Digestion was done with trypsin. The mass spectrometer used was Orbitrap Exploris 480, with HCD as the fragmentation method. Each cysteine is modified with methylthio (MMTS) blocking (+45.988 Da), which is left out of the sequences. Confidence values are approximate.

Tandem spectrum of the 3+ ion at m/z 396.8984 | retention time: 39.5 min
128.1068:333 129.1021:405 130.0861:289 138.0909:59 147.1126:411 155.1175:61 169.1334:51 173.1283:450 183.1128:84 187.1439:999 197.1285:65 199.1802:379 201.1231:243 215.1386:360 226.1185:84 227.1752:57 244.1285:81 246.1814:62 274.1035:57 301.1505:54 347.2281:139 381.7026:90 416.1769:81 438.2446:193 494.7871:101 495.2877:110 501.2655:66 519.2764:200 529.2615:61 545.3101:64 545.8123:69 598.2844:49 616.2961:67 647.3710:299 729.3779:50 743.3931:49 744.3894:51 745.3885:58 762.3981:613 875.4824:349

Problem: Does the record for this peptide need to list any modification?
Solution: The answer is no.

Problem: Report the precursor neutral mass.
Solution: The calculation (m/z − 1.00728) × 3 returns 1187.673 Da.

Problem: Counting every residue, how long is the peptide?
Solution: 11 amino acid residues.

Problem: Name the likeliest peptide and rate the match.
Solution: VTLIDKGDTVK
Estimated confidence: 99%
Other candidates: none found

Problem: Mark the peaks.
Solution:
- 147.1126: y(1)
- 246.1814: y(2)
- 347.2281: y(3)
- 519.2764: y(5)
- 647.3710: y(6)
- 762.3981: y(7)
- 381.7026: y(7)^2
- 875.4824: y(8)
- 438.2446: y(8)^2
- 494.7871: y(9)^2
- 545.3101: y(10)^2
- 201.1231: b(2)
- 129.1021: y(1)-18
- 130.0861: y(1)-17
- 501.2655: y(5)-18
- 744.3894: y(7)-18
- 183.1128: b(2)-18
- 173.1283: a(2)
- 187.1439: internal TL-28
- 197.1285: internal TL-18
- 199.1802: internal LI-28
- 215.1386: internal TL
- 227.1752: internal LI
- 244.1285: internal DK
- 274.1035: internal GDT
- 301.1505: internal DKG
- 416.1769: internal DKGD
- 495.2877: y(9)^2 13C
- 545.8123: y(10)^2 13C